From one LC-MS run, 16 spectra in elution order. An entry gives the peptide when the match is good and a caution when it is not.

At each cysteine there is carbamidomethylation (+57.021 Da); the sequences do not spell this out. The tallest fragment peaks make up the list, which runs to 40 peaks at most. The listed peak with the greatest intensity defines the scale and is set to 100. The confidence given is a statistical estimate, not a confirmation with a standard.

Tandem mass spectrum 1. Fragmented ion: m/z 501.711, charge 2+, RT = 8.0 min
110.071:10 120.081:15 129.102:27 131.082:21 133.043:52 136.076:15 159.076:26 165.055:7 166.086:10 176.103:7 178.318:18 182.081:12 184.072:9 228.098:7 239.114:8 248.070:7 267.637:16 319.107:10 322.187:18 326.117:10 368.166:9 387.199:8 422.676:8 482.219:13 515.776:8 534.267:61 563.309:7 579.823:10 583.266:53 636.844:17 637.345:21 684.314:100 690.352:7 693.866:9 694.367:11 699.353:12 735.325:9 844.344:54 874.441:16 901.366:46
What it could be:
#1 TGCTTRCF [0.99]
Bond coverage: 7 of 7 | Protein match: IgGFc-binding protein (FCGBP, Q9Y6R7)
Peaks accounted for: 684.314 [y5], 844.344 [y6], 583.266 [y4], 133.043 [imm(C(cam))], 901.366 [y7], 159.076 [b2], 131.082 [a2], 120.081 [imm(F)], 482.219 [y3], 166.086 [y1], 319.107 [b3], 326.117 [y2], 422.676 [y6(2+)]

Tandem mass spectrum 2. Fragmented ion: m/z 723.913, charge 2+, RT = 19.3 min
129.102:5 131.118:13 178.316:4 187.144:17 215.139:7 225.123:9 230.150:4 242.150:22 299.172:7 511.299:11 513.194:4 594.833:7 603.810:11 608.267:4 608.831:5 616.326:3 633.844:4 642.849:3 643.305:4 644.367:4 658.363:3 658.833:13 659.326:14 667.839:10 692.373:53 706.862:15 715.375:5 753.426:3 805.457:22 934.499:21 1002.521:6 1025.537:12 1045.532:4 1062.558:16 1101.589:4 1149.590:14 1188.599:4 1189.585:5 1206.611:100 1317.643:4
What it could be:
#1 TITKDTSKNQVVL [0.90]
Bond coverage: 3 of 12 | Protein match: Immunoglobulin heavy variable 2-5 (IGHV2-5, P01817)
Peaks accounted for: 187.144 [a2], 215.139 [b2], 608.831 [b11(2+)], 658.363 [b12(2+)]
Apparently also in the isolation window: LQGSQELPREKY, 2+, precursor 724.38. Ions: 242.150 [b2], 299.172 [b3], 643.305 [b6], 692.373 [y5], 805.457 [y6], 934.499 [y7], 1062.558 [y8], 1149.590 [y9], 1206.611 [y10]

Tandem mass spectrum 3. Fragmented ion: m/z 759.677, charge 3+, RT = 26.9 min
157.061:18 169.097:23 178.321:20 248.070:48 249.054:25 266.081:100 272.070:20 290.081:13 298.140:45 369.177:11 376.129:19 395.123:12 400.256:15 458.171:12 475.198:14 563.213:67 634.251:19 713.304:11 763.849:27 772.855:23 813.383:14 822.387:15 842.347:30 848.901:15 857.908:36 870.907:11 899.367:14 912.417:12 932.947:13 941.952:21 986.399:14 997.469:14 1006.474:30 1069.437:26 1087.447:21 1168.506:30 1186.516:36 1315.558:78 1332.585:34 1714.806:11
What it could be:
#1 SCQVTHEGSTVEKTVAPAECS [0.99]
Bond coverage: 15 of 20 | Protein match: Immunoglobulin lambda constant 6 (IGLC6, P0CF74)
Peaks accounted for: 266.081 [y2], 1315.558 [b12], 563.213 [y5], 248.070 [b2], 298.140 [int PAE], 1186.516 [b11], 857.908 [b16(2+)], 1006.474 [b19(2+)], 842.347 [b7], 1168.506 [b11-H2O], 763.849 [b14-H2O(2+)], 1069.437 [b10-H2O], 169.097 [int AP], 772.855 [b14(2+)], 1087.447 [b10], 941.952 [b18(2+)], 272.070 [int EC-H2O], 376.129 [b3], 634.251 [y6], 400.256 [int KTVA], 848.901 [b16-H2O(2+)], 822.387 [b15(2+)], 986.399 [b9], 997.469 [b19-H2O(2+)], 899.367 [b8], 813.383 [b15-H2O(2+)], 475.198 [b4], 290.081 [int EC], 932.947 [b18-H2O(2+)], 458.171 [b4-NH3], 395.123 [y3], 1714.806 [b16], 713.304 [b6], 369.177 [int APAE]

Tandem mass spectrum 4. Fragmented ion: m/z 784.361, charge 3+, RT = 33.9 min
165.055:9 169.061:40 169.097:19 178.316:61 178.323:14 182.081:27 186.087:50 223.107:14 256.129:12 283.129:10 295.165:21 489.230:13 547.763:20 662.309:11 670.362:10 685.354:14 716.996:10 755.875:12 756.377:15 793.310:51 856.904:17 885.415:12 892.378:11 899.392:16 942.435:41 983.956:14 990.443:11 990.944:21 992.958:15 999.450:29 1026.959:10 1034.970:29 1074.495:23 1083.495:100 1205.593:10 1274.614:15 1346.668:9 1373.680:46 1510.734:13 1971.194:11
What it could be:
#1 GQPASISCRSSQSLVHSDGNTY [0.90]
Bond coverage: 7 of 21 | Protein match: Immunoglobulin kappa variable 2-24 (IGKV2-24, A0A0C4DH68)
Peaks accounted for: 1083.495 [y20(2+)], 793.310 [y7], 186.087 [b2], 169.061 [b2-NH3], 1034.970 [b20(2+)], 999.450 [y18(2+)], 182.081 [y1], 990.944 [y18-NH3(2+)], 169.097 [int PA], 899.392 [y16(2+)], 256.129 [int PAS], 990.443 [y18-H2O(2+)], 892.378 [y8], 283.129 [y2]

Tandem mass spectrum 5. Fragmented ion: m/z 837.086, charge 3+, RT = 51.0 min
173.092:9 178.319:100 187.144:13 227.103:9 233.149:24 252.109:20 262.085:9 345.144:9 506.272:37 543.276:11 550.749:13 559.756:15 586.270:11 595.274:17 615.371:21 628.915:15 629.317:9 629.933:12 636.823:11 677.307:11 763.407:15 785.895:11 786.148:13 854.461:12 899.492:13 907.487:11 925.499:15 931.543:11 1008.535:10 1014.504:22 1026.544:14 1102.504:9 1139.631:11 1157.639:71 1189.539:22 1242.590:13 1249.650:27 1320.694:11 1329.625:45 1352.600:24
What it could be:
#1 NHGKTFTCTAAYPESKTPLTATL [0.90]
Bond coverage: 7 of 22 | Protein match: Immunoglobulin heavy constant alpha 1 (IGHA1, P01876)
Peaks accounted for: 1157.639 [y11], 233.149 [y2], 1352.600 [b12], 1189.539 [b11], 615.371 [y6], 252.109 [b2], 595.274 [b11(2+)], 559.756 [b10(2+)], 550.749 [b10-H2O(2+)], 543.276 [int PESKT], 1139.631 [y11-H2O], 1320.694 [y12], 931.543 [y9], 586.270 [b11-H2O(2+)]

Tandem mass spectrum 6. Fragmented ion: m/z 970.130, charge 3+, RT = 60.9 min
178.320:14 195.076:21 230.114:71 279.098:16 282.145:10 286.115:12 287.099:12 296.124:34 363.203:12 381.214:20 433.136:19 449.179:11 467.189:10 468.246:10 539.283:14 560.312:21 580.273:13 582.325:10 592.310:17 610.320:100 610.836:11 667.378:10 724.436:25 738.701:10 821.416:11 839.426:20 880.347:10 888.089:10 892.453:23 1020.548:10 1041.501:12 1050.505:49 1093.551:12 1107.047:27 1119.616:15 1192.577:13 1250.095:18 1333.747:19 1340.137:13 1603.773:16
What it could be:
#1 TQPPSVSAAPGQKVTISCSGSSSNIGNNY [0.90]
Bond coverage: 6 of 28 | Protein match: Immunoglobulin lambda variable 1-51 (IGLV1-51, P01701)
Peaks accounted for: 610.320 [b6], 230.114 [b2], 296.124 [y2], 381.214 [int PPSV], 839.426 [b9], 592.310 [b6-H2O], 279.098 [y2-NH3], 539.283 [int PPSVSA], 580.273 [y5], 1340.137 [y27(2+)], 286.115 [int GNN], 821.416 [b9-H2O], 449.179 [y4-H2O], 582.325 [a6], 282.145 [int PPS], 467.189 [y4], 468.246 [int PPSVS]

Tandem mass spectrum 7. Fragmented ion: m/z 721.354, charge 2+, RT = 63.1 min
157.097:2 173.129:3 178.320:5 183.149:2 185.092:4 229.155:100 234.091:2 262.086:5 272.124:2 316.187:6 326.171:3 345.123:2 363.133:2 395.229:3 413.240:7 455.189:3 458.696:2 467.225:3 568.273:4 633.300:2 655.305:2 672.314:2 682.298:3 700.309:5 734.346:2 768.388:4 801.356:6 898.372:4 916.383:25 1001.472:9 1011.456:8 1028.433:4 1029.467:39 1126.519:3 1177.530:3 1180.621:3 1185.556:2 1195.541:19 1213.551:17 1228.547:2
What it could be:
#1 TCTVTHTDLPSPL [0.99]
Bond coverage: 8 of 12
Peaks accounted for: 229.155 [y2], 1029.467 [b9], 916.383 [b8], 1195.541 [b11-H2O], 1213.551 [b11], 1001.472 [a9], 1011.456 [b9-H2O], 413.240 [y4], 316.187 [y3], 801.356 [b7], 700.309 [b6], 262.086 [b2], 185.092 [int PS], 898.372 [b8-H2O], 326.171 [int DLP], 682.298 [b6-H2O], 1126.519 [b10], 1180.621 [y11], 395.229 [y4-H2O], 467.225 [int HTDL], 455.189 [int THTD], 458.696 [b8(2+)], 672.314 [a6], 1185.556 [a11], 234.091 [a2], 157.097 [int PS-CO], 345.123 [b3-H2O], 363.133 [b3]

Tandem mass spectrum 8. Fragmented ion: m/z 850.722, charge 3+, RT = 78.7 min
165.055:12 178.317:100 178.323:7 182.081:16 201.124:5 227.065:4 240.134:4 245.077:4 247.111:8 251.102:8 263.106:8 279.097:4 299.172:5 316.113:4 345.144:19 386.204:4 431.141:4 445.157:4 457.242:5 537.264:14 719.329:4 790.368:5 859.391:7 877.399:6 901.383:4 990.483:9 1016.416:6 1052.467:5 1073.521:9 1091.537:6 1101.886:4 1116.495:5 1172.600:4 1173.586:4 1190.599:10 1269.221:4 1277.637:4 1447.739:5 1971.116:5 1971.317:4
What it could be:
#1 SGSKSGNTASLTVSGLQAEDEADYY [0.90]
Bond coverage: 10 of 24
Peaks accounted for: 345.144 [y2], 182.081 [y1], 537.264 [b12-H2O(2+)], 1190.599 [b13], 990.483 [b11], 1073.521 [b12-H2O], 859.391 [b10-H2O], 1091.537 [b12], 877.399 [b10], 790.368 [b9], 299.172 [int GLQ], 1447.739 [b16], 316.113 [int AED], 431.141 [int DEAD], 719.329 [b8], 1277.637 [b14], 386.204 [int SGLQ], 445.157 [int AEDE], 1172.600 [b13-H2O]

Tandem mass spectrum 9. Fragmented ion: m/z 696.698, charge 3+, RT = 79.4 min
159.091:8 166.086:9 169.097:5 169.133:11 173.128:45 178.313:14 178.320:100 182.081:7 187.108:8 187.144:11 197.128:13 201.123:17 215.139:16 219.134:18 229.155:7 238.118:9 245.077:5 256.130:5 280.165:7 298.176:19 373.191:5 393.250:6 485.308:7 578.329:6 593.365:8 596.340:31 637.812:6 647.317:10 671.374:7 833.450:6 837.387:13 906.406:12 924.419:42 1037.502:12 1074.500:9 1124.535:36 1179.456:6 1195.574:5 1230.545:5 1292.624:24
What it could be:
#1 SLPVTLGQPASISCRSSQSL [0.90]
Bond coverage: 9 of 19
Peaks accounted for: 173.128 [a2], 924.419 [y8], 1124.535 [y10], 596.340 [int PVTLGQ], 1292.624 [y12], 298.176 [b3], 219.134 [y2], 201.123 [b2], 215.139 [int TL], 837.387 [y7], 197.128 [int PV], 906.406 [y8-H2O], 1037.502 [y9], 187.144 [int TL-CO], 169.133 [int PV-CO], 238.118 [int PAS-H2O], 593.365 [b6-H2O], 280.165 [b3-H2O], 637.812 [y12-H2O(2+)], 1195.574 [y11], 256.130 [int PAS], 169.097 [int PA]

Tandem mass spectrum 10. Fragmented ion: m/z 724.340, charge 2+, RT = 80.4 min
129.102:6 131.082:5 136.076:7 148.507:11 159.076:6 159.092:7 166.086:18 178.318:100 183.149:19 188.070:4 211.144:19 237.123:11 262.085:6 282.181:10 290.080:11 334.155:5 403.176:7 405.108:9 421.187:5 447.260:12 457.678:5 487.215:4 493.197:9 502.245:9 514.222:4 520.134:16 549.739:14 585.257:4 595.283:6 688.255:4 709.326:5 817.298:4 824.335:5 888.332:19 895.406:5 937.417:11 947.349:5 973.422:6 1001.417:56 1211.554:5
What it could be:
#1 SCM[Oxidation]VGHEALPLAF [0.99]
Bond coverage: 7 of 12
Peaks accounted for: 1001.417 [b9], 888.332 [b8], 166.086 [y1], 549.739 [b10(2+)], 447.260 [y4], 237.123 [y2], 937.417 [b9-CH4SO], 282.181 [int ALP], 973.422 [a9], 1211.554 [b11], 824.335 [b8-CH4SO], 688.255 [b6], 817.298 [b7]

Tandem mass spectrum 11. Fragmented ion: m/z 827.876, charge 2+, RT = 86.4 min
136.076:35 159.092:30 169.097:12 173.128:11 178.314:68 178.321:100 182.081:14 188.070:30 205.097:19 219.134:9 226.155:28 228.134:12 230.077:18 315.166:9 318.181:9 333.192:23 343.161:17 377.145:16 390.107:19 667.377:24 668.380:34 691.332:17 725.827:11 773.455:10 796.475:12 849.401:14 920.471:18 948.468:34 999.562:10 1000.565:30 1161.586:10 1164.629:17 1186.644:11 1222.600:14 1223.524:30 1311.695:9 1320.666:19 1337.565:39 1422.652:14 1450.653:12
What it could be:
#1 YRGQWGTVCDNLW [0.99]
Bond coverage: 6 of 12 | Protein match: Galectin-3-binding protein (LGALS3BP, Q08380)
Peaks accounted for: 1337.565 [b11], 136.076 [imm(Y)], 948.468 [b8], 1223.524 [b10], 159.092 [imm(W)], 390.107 [int CDN], 205.097 [y1], 920.471 [a8], 691.332 [b5], 343.161 [int DNL], 849.401 [b7], 1422.652 [a12], 1450.653 [b12], 725.827 [b12(2+)], 318.181 [y2]

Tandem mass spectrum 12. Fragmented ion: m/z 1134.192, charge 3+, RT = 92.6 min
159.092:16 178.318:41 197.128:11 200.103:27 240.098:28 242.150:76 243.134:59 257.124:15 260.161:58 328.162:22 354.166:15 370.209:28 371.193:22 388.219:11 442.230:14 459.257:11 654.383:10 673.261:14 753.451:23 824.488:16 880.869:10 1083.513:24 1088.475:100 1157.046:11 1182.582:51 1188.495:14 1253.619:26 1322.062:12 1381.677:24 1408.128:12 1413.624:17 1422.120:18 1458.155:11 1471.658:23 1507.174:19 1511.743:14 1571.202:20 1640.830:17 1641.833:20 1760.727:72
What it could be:
#1 GNSWQEETRPGCGATEPGDCPKLDSLVAQQL [0.60]
Peaks accounted for: 1088.475 [b9], 242.150 [y2-H2O], 1760.727 [b16], 243.134 [y2-NH3], 260.161 [y2], 370.209 [y3-H2O], 200.103 [int AQ], 1471.658 [b27(2+)], 371.193 [y3-NH3], 328.162 [int AQQ], 1571.202 [b29(2+)], 1641.833 [y15 iso1], 1507.174 [b28(2+)], 1422.120 [b26(2+)], 1640.830 [y15], 159.092 [imm(W)], 257.124 [int QQ], 442.230 [y4-NH3], 1322.062 [b24(2+)], 388.219 [y3], 459.257 [y4], 1157.046 [y22(2+)], 880.869 [b16(2+)], 654.383 [y6-NH3]

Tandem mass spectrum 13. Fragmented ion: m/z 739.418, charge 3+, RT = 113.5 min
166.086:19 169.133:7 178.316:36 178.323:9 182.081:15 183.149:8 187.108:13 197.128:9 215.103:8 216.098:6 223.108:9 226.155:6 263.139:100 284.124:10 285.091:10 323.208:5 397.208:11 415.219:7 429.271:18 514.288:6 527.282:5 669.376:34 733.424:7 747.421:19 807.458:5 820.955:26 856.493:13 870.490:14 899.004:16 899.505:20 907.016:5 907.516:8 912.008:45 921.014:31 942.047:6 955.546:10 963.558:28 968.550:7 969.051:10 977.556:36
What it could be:
#1 SARWPRKLQVDGVFVTLPF [0.90]
Bond coverage: 7 of 18 | Protein match: IgGFc-binding protein (FCGBP, Q9Y6R7)
Peaks accounted for: 263.139 [y2], 912.008 [b16-H2O(2+)], 977.556 [b17(2+)], 669.376 [b11(2+)], 921.014 [b16(2+)], 820.955 [b14(2+)], 166.086 [y1], 747.421 [b13(2+)], 870.490 [b15(2+)], 187.108 [int VD-CO], 969.051 [b17-NH3(2+)], 215.103 [int VD], 968.550 [b17-H2O(2+)]

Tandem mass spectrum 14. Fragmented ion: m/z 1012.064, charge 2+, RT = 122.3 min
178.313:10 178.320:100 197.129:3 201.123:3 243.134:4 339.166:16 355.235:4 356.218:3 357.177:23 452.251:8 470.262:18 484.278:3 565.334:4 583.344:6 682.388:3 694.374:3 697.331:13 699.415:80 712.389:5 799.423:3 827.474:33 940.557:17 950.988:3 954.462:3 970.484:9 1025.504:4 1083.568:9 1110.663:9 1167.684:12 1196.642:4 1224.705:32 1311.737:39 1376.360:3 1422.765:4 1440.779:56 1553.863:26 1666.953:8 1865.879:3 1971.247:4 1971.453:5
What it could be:
#1 EVQLVETGGGLIQPGGSLRL [0.90]
Bond coverage: 9 of 19
Peaks accounted for: 699.415 [y7], 827.474 [y8], 1224.705 [y13], 1553.863 [y16], 357.177 [b3], 470.262 [b4], 940.557 [y9], 339.166 [b3-H2O], 1167.684 [y12], 1110.663 [y11], 1083.568 [b11], 970.484 [b10], 452.251 [b4-H2O], 1666.953 [y17], 355.235 [int LIQ], 1196.642 [b12], 682.388 [y7-NH3], 799.423 [b7], 201.123 [a2]

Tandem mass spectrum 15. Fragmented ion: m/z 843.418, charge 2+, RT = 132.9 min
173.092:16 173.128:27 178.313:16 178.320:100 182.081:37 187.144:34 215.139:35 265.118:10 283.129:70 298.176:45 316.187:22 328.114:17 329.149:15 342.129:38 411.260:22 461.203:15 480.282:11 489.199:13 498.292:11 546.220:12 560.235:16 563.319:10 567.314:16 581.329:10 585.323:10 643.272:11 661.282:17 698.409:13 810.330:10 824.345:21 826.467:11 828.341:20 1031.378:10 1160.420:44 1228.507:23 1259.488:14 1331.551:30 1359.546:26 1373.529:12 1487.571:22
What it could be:
#1 TLTISSLQPEDFATY [0.90]
Bond coverage: 4 of 14
Peaks accounted for: 283.129 [y2], 298.176 [b3-H2O], 342.129 [int PED], 182.081 [y1], 215.139 [b2], 187.144 [a2], 316.187 [b3], 411.260 [b4-H2O], 824.345 [y7-H2O], 661.282 [int PEDFAT], 560.235 [int PEDFA], 489.199 [int PEDF], 698.409 [b7-H2O], 498.292 [b5-H2O], 826.467 [b8-H2O], 265.118 [y2-H2O], 585.323 [b6-H2O]

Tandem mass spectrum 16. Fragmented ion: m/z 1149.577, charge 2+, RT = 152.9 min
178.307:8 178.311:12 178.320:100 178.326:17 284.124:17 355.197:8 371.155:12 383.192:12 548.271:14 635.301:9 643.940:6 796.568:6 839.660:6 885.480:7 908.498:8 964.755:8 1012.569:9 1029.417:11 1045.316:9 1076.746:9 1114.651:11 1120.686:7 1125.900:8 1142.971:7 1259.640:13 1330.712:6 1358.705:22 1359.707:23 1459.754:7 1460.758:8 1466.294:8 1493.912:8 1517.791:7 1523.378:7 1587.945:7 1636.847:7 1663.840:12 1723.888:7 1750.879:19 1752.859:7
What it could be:
#1 NLRESATITCLVTGFSPADVF [0.90]
Bond coverage: 6 of 20
Peaks accounted for: 1359.707 [b12 iso1], 1358.705 [b12], 1750.879 [b16], 284.124 [int PAD], 548.271 [y5], 1259.640 [b11], 383.192 [int PADV], 1663.840 [b15], 371.155 [int SPAD], 635.301 [y6], 1460.758 [b13 iso1], 1459.754 [b13], 885.480 [b8], 1330.712 [a12]

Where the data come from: The sample originates from Homo sapiens. Experimental condition: method: Orbitrap Fusion Lumos, chymotrypsin digest, EThcD. The proteins had been digested by chymotrypsin. For these spectra the fragmentation method was HCD.